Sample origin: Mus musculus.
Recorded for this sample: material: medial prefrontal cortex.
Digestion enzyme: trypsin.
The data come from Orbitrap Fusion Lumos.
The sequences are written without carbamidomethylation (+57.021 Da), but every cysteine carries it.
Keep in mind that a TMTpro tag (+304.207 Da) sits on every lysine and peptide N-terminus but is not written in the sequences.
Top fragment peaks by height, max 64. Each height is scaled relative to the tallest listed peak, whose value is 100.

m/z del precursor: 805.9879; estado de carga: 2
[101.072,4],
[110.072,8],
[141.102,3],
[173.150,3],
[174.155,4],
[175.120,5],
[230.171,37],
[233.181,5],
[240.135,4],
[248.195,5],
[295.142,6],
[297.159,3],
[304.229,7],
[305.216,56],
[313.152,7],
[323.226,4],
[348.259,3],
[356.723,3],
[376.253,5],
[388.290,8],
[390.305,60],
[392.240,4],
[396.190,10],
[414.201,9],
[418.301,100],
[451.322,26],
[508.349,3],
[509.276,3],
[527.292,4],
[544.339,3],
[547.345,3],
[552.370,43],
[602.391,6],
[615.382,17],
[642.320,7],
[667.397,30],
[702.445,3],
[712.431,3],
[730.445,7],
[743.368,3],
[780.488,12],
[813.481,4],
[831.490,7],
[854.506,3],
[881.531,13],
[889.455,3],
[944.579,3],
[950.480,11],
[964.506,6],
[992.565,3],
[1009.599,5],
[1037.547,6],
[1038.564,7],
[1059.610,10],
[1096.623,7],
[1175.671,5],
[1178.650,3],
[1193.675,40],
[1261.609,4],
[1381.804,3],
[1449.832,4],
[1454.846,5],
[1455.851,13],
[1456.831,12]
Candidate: LPSQTIDTK (0.99)
Modified residues: only the fixed ones
Formula: C59[13C]14H125N13[15N]4O22
Mass error: +4.7 ppm
Taxon: Mus musculus
Neutral mass: 1609.961 Da
Residues the ladder does not order: none
Assignments: 451.322 is y1 +K; 552.370 is y2 +T; 667.397 is y3 +D; 780.488 is y4 +I; 881.531 is y5 +T; 1009.599 is y6 +Q; 1096.623 is y7 +S; 1193.675 is y8 +P; 418.301 is b1 +L; 602.391 is b3 +PS; 730.445 is b4 +Q; 831.490 is b5 +T; 944.579 is b6 +I; 1059.610 is b7 +D; 992.565 is y6-NH3; 1175.671 is y8-H2O; 712.431 is b4-H2O; 813.481 is b5-H2O; 390.305 is a1; 295.142 is internal-PSQ-H2O; 313.152 is internal-PSQ; 414.201 is internal-PSQT; 101.072 is imm. Q; 305.216 is tag ion